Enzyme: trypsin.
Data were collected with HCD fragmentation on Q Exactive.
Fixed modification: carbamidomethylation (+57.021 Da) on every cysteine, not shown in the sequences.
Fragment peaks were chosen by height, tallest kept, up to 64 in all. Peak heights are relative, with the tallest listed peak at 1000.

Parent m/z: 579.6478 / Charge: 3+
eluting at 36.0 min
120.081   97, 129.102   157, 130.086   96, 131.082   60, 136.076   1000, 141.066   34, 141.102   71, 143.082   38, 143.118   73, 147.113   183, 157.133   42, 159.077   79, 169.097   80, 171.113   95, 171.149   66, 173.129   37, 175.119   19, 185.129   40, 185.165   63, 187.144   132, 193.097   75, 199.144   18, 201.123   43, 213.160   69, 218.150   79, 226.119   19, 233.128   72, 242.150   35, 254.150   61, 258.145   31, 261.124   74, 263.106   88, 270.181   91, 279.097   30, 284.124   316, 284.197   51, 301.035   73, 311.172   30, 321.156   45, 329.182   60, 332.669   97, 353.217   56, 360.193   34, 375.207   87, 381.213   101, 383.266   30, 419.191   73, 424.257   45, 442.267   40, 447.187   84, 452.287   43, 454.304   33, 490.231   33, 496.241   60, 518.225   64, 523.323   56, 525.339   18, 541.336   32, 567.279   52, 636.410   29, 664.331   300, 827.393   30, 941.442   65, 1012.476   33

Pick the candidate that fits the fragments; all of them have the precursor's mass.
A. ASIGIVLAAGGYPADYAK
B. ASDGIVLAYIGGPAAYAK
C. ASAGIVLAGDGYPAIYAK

Option A, ASIGIVLAAGGYPADYAK. Matched b and y ions per candidate: 14 for A, 4 for B and 4 for C.

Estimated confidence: 0.99
Peak identities:
ion	m/z
y1-H2O	129.102
y1-NH3	130.086
a2	131.082
imm Y	136.076
b2-H2O	141.066
int PA-CO	141.102
int AA	143.082
int IG-CO	143.118
y1	147.113
int LA-CO	157.133
b2	159.077
int PA	169.097
int IG	171.113
int LA	185.129
int IV-CO	185.165
y2-NH3	201.123
int IV	213.160
y2	218.150
int YP-CO	233.128
b3-H2O	254.150
int SIG	258.145
int YP	261.124
int GIV	270.181
int DY	279.097
int PAD	284.124
int IGI	284.197
b4-H2O	311.172
b4	329.182
y6^2	332.669
y3	381.213
int IGIV	383.266
b5-H2O	424.257
b5	442.267
int YPAD	447.187
y4	496.241
int PADYA	518.225
b6-H2O	523.323
b6	541.336
y5	567.279
b7-H2O	636.410
y6	664.331
y7	827.393
y9	941.442
y10	1012.476